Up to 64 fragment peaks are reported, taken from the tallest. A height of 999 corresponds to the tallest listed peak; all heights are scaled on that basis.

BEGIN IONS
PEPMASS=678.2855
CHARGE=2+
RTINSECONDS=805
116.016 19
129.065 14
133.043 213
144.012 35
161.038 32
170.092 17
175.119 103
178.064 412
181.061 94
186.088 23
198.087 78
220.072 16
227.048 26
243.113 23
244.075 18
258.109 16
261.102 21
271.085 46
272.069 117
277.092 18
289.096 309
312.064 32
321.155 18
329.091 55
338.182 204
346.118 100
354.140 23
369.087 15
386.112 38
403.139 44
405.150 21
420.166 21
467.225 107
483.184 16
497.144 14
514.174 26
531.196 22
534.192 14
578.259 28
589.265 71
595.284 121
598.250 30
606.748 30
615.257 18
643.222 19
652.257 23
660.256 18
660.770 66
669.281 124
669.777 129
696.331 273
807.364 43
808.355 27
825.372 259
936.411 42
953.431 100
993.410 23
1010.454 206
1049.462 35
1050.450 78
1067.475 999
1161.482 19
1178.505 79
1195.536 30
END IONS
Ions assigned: 175.119 is y1 +R | 338.182 is y2 +Y | 467.225 is y3 +E | 595.284 is y4 +Q | 696.331 is y5 +T | 825.372 is y6 +E | 953.431 is y7 +Q | 1010.454 is y8 +G | 1067.475 is y9 +G | 1195.536 is y10 +Q | 289.096 is b2 +C(cam)Q | 346.118 is b3 +G | 403.139 is b4 +G | 531.196 is b5 +Q | 321.155 is y2-NH3 | 578.259 is y4-NH3 | 807.364 is y6-H2O | 936.411 is y7-NH3 | 1049.462 is y9-H2O | 1050.450 is y9-NH3 | 1178.505 is y10-NH3 | 589.265 is y10-H2O^2 | 271.085 is b2-H2O | 272.069 is b2-NH3 | 329.091 is b3-NH3 | 386.112 is b4-NH3 | 514.174 is b5-NH3 | 133.043 is a1 | 261.102 is a2 | 669.281 is parent-H2O^2 | 669.777 is parent-NH3^2 | 186.088 is internal QG | 258.109 is internal QE
Call: C(cam)QGGQETQEYR
Probability: 99%
Modifications: carbamidomethylation on C1; Matched intensity: 77%; Measured neutral mass: 1354.556 Da; Order not shown by the fragments: none

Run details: Frag. method: HCD. No biological sample was used; the peptides were synthesised.